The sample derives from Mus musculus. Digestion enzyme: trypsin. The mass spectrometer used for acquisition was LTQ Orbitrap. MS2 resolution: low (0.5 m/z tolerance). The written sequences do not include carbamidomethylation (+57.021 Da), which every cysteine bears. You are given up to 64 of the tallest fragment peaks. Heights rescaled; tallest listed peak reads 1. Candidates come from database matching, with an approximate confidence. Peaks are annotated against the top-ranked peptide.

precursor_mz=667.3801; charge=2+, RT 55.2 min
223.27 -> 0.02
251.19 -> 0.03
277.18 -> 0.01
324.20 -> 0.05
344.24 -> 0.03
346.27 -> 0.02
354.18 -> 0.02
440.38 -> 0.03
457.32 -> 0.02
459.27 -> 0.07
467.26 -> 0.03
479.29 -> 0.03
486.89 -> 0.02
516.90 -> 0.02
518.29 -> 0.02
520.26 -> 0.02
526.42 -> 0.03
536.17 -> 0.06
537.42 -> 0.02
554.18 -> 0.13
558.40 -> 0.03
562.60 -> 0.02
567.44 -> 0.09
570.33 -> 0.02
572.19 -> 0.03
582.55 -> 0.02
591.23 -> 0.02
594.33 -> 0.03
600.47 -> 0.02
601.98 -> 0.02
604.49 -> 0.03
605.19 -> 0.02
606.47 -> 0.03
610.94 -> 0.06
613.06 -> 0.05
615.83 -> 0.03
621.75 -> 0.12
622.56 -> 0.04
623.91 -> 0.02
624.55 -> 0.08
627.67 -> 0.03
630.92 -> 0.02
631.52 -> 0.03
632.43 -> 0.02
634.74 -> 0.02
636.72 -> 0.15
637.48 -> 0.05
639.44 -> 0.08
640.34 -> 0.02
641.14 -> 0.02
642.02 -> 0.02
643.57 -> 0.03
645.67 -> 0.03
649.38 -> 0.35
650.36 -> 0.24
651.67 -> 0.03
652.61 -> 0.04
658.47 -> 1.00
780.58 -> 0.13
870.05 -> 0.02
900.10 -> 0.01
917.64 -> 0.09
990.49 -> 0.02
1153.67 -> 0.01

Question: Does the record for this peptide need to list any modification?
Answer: Yes, this peptide has a heavy SILAC label on R11.

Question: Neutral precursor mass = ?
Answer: 1332.746 Da [(m/z − 1.00728) × 2].

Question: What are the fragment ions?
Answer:
344.24  y2
440.38  y3-NH3
536.17  b5-H2O
554.18  b5
567.44  y9^2
570.33  y4
610.94  y10^2
639.44  a6
649.38  b6-H2O
658.47  prec-H2O^2
780.58  y6
917.64  y7
990.49  b9

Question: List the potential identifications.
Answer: LSTDHIPILYR(+6.02) (confidence 99%)

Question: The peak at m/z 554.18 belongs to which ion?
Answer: m/z 554.18 = b5; the first 5 residues (LSTDH), charge 1+.

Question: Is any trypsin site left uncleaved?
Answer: Zero missed sites.

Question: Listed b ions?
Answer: b5 and b9.